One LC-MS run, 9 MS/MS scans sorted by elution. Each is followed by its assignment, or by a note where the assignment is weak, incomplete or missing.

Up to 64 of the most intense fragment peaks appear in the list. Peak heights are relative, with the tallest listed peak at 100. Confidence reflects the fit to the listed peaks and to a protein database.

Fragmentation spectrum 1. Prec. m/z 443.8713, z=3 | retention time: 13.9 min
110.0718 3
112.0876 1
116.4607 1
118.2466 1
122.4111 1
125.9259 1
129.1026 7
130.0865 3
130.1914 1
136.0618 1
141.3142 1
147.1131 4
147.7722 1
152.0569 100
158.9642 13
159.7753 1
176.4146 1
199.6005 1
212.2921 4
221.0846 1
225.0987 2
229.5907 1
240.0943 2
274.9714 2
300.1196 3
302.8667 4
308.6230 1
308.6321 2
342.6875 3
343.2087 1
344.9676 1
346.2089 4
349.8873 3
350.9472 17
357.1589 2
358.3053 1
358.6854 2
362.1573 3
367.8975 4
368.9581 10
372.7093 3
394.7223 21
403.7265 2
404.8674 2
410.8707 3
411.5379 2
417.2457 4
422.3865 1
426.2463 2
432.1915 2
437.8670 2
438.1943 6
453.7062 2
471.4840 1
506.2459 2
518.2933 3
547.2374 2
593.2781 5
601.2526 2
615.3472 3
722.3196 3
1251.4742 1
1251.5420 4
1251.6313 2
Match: KKS(+79.97)PSESTEEK - 85%; none of these - 15%
Chemical formula: C51H89N14O25P; Monoisotopic mass: 1328.5861 Da; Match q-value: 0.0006; Residues whose order the peaks leave open: P4-S5, T8-E10
Assignments:
129.1026,b2++
438.1943,precursor-NH3+++
593.2781,y5
147.1131,y1
130.0865,y1-NH3
722.3196,y6
506.2459,y4
437.8670,precursor-H2O+++
601.2526,y10++
453.7062,y8++

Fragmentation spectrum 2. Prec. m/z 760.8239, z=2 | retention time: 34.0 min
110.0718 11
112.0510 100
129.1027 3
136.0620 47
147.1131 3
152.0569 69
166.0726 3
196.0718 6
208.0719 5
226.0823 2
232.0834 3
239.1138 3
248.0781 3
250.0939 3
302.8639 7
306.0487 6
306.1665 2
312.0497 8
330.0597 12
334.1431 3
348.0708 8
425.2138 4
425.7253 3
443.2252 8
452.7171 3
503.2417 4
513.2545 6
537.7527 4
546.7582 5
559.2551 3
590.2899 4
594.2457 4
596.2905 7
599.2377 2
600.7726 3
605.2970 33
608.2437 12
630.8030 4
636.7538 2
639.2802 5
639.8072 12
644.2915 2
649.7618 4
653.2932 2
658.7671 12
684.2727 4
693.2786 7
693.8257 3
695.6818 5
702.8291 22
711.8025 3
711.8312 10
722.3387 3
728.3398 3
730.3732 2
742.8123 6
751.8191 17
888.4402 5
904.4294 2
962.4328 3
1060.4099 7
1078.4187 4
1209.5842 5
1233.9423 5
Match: GSS(+79.97)PSHSATSVHTSV - 98%
Chemical formula: C58H94N19O27P; Monoisotopic mass: 1519.6304 Da; Residues whose order the peaks leave open: G1-S3, P4-S5, S7-A8, T9-V11, S14-V15
Assignments:
605.2970,y12++
751.8191,precursor-H2O++
639.8072,y13-H3PO4++
608.2437,b12++
658.7671,b13++
110.0718,imm(H)
711.8312,precursor-H3PO4++
443.2252,y4
596.2905,y12-H2O++
1060.4099,b11-H2O
693.2786,b14-H2O++
513.2545,y10++
888.4402,y9
1209.5842,y12
649.7618,b13-H2O++
1078.4187,b11
425.2138,y4-H2O
559.2551,b12-H3PO4++
653.2932,b14-H3PO4++
599.2377,b12-H2O++
730.3732,y7
306.1665,y3

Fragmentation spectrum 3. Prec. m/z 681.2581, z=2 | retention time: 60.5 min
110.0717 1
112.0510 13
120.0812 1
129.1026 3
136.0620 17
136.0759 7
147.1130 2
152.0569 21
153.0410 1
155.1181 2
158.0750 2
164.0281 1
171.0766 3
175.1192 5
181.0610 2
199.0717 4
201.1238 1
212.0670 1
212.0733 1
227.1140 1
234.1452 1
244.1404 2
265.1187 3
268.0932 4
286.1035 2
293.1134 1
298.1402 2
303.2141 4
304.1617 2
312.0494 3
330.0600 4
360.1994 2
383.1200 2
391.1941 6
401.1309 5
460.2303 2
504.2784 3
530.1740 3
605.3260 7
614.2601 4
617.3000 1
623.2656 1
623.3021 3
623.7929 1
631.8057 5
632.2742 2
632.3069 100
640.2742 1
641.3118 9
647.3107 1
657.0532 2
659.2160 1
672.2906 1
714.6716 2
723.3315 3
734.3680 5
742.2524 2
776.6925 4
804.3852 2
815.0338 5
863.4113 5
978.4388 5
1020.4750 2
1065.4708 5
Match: (+42.01)-S(+79.97)SSDEETLSER - 60%; (+42.01)-SS(+79.97)SDEETLSER - 40%
Assignments for the first candidate:
605.3260,y5
391.1941,y3
1065.4708,y9
401.1309,b4-H3PO4
863.4113,y7
175.1192,y1
734.3680,y6
978.4388,y8
199.0717,b2-H3PO4
530.1740,b5-H3PO4
504.2784,y4
632.2742,precursor-H3PO4++
286.1035,b3-H3PO4
304.1617,y2
659.2160,b6-H3PO4

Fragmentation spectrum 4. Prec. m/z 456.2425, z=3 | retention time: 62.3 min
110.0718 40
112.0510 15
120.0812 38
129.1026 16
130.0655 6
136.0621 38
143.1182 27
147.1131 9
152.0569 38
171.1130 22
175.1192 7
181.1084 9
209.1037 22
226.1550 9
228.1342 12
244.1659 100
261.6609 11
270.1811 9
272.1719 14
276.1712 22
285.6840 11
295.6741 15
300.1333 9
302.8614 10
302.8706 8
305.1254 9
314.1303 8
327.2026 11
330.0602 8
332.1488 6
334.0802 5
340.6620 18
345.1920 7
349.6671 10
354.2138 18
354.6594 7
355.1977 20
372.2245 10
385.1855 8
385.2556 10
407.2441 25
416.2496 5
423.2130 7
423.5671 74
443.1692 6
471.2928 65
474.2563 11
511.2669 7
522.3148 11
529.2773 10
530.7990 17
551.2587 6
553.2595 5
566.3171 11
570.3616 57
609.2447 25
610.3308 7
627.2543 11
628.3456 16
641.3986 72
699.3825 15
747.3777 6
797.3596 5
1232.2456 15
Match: FKS(+79.97)PSVAVVQPK - 99%
Chemical formula: C60H100N15O19P; Monoisotopic mass: 1365.7058 Da; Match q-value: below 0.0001; Residues whose order the peaks leave open: P4-S5
Assignments:
244.1659,y2
641.3986,y6
471.2928,y4
570.3616,y5
120.0812,imm(F)
143.1182,internal-VA-CO
609.2447,b5-H2O
171.1130,internal-VA
276.1712,b2
355.1977,y3-NH3
354.2138,y3-H2O
129.1026,y1-H2O
628.3456,b6-H3PO4
699.3825,b7-H3PO4
228.1342,internal-VQ
285.6840,y5++
627.2543,b5
327.2026,internal-VVQ
372.2245,y3
529.2773,b5-H3PO4
305.1254,b5-H2O++
270.1811,internal-VAV
147.1131,y1
226.1550,y2-H2O
314.1303,b5++
610.3308,y11++
354.6594,b6-H2O++
345.1920,b3-H3PO4
443.1692,b3
797.3596,b7

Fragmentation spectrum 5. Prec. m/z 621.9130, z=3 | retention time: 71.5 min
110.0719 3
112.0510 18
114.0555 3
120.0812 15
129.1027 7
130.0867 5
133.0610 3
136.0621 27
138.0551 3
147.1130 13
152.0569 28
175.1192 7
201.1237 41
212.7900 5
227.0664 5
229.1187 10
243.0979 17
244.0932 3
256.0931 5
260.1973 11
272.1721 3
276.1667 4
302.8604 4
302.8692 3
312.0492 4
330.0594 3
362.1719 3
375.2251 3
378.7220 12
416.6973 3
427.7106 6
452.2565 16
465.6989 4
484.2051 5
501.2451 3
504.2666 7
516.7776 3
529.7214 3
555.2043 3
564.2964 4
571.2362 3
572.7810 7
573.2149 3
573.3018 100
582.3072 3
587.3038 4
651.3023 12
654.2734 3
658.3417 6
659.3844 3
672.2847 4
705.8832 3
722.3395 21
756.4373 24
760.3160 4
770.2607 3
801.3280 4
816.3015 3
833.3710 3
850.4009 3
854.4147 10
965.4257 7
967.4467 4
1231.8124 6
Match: DIGS(+79.97)ESTEDQAM(+15.99)EDIK - 65%; DIGSES(+79.97)TEDQAM(+15.99)EDIK - 30%; DIGSEST(+79.97)EDQAM(+15.99)EDIK - 5%
Assignments for the first candidate:
201.1237,a2
722.3395,y6
147.1130,y1
651.3023,y5
260.1973,y2
229.1187,b2
965.4257,y8
504.2666,y4
129.1027,y1-H2O
658.3417,y6-CH4SO
130.0867,y1-NH3
484.2051,b5-H3PO4
672.2847,b7-H3PO4
801.3280,b8-H3PO4
587.3038,y5-CH4SO
833.3710,y7-NH3
571.2362,b6-H3PO4
770.2607,b7
375.2251,y3
416.6973,y7-H2O++
850.4009,y7

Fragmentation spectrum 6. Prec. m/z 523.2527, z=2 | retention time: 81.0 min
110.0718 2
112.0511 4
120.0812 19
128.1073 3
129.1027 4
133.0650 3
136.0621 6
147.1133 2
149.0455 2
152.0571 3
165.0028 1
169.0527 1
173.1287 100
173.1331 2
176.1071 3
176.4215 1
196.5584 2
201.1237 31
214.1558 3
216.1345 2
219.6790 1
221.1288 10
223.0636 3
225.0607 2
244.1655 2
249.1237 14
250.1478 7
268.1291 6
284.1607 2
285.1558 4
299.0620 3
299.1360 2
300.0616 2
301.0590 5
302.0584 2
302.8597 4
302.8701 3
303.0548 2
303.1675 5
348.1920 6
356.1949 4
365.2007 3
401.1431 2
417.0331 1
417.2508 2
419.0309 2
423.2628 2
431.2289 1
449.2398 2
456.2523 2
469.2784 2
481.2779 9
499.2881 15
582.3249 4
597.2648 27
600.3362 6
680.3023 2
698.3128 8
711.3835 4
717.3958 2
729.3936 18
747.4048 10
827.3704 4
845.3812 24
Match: SIFTPVSS(+79.97)K - 70%; SIFTPVS(+79.97)SK - 25%
Assignments for the first candidate:
173.1287,a2
201.1237,b2
597.2648,y5
845.3812,y7
120.0812,imm(F)
499.2881,y5-H3PO4
249.1237,internal-FT
747.4048,y7-H3PO4
221.1288,internal-FT-CO
698.3128,y6
250.1478,y5-H3PO4++
348.1920,b3
600.3362,y6-H3PO4
303.1675,y3-H3PO4
827.3704,y7-H2O
129.1027,y1-H2O
401.1431,y3
147.1133,y1
449.2398,b4
299.1360,y5++
680.3023,y6-H2O
216.1345,y2-H3PO4
284.1607,internal-PVS
431.2289,b4-H2O

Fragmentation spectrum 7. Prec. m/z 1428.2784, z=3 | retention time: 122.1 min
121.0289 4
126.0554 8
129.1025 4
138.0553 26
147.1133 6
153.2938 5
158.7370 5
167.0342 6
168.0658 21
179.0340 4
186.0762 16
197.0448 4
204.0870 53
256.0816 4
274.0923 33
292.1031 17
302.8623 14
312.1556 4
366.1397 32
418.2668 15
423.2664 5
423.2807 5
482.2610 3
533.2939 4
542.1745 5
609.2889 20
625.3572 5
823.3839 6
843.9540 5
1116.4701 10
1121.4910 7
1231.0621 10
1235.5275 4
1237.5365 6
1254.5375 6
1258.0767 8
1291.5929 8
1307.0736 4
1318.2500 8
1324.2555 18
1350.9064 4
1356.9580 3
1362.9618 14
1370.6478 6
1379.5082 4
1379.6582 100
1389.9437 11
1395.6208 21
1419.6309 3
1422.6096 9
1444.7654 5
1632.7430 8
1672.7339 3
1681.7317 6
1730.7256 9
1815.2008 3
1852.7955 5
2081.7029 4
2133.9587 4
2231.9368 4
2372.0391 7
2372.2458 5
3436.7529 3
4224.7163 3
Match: DVPLGPEDPKEEDGS(+79.97)FDYS(+79.97)DEDNKPLQGSQTSLDGTIK - 35%; DVPLGPEDPKEEDGS(+79.97)FDY(+79.97)SDEDNKPLQGSQTSLDGTIK - 10%; DVPLGPEDPKEEDGSFDY(+79.97)S(+79.97)DEDNKPLQGSQTSLDGTIK - 10%; none of these - 45%
Assignments for the first candidate:
1395.6208,precursor-H3PO4+++
418.2668,y4
1422.6096,precursor-NH3+++
1730.7256,y30++
147.1133,y1
1681.7317,y30-H3PO4++
823.3839,b8
1237.5365,y22-NH3++
1444.7654,y14
843.9540,y16++
312.1556,b3
533.2939,y5
129.1025,y1-H2O
482.2610,b5

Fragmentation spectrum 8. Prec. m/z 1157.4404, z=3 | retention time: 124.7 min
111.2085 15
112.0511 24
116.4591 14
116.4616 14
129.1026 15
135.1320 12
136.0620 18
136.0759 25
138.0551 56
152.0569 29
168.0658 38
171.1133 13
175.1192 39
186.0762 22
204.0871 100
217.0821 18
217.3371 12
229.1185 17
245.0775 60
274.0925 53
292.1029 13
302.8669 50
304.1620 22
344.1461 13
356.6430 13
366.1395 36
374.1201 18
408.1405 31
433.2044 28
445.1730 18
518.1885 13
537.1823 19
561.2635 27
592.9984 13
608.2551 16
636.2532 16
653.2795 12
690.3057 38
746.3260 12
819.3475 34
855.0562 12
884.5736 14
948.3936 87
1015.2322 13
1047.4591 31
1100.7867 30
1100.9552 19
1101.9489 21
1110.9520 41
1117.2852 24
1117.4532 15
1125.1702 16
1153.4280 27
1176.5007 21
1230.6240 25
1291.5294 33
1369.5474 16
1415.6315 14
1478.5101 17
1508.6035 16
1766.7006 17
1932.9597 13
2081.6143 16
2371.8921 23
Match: YEDEVFGDSEPELDEES(+79.97)EDEVEEEQEER - 65%; YEDEVFGDS(+79.97)EPELDEESEDEVEEEQEER - 25%
Assignments for the first candidate:
948.3936,y7
175.1192,y1
690.3057,y5
819.3475,y6
1291.5294,y10
1047.4591,y8
408.1405,b3
433.2044,y3
1153.4280,b10-H2O
561.2635,y4
136.0759,imm(Y)
304.1620,y2
1176.5007,y9
537.1823,b4
374.1201,internal-EDE
608.2551,a5
636.2532,b5
344.1461,internal-DEV

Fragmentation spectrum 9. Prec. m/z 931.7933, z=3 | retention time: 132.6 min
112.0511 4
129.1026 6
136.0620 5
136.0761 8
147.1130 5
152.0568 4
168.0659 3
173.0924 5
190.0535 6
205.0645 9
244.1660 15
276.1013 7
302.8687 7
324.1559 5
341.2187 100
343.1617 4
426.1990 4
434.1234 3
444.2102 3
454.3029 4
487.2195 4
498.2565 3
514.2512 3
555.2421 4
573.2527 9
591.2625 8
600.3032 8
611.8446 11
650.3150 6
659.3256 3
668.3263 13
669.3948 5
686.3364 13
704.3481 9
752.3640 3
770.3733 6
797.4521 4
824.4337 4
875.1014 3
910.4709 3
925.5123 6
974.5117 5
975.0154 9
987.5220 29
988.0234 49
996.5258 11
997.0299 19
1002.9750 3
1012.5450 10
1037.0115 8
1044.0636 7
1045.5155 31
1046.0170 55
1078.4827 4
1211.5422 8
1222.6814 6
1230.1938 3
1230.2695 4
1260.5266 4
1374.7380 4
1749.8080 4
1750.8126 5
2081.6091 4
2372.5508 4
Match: ATSTTELPPEYLTS(+79.97)PLSQQSQLPPK - 75%; ATSTTELPPEYLT(+79.97)SPLSQQSQLPPK - 20%
Assignments for the first candidate:
341.2187,y3
1046.0170,y18++ 13C
1045.5155,y18++
997.0299,y18-H3PO4++ 13C
244.1660,y2
686.3364,b7-H2O
996.5258,y18-H3PO4++
611.8446,y11++
1012.5450,y9
573.2527,b6-H2O
704.3481,b7
591.2625,b6
136.0761,imm(Y)
1037.0115,y18-NH3++
600.3032,internal-PPEYL
1222.6814,y11
925.5123,y8
129.1026,y1-H2O
324.1559,internal-PPE
669.3948,y6
147.1130,y1
173.0924,b2
454.3029,y4
343.1617,b4-H2O
797.4521,y7
487.2195,internal-PPEY
444.2102,b5-H2O

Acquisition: In terms of species, the sample is from Homo sapiens. Cryostat sections lysed in SDS/DTT, alkylated, ethanol precipitated; lysines chemically acetylated with NAS-d3 for global/acetylome, or Fe(III)-IMAC phosphopeptide enrichment; tryptic digestion; nanoLC C18 on Q Exactive HF-X, top20 or top15 DDA. Recorded for this sample: material: brain tissue, entorhinal cortex; clinical group: Alzheimer's disease (Braak stage III-IV); extract: Fe(III)-IMAC phosphopeptide enrichment. The proteins underwent trypsin digestion. Tandem mass spectra were obtained by HCD.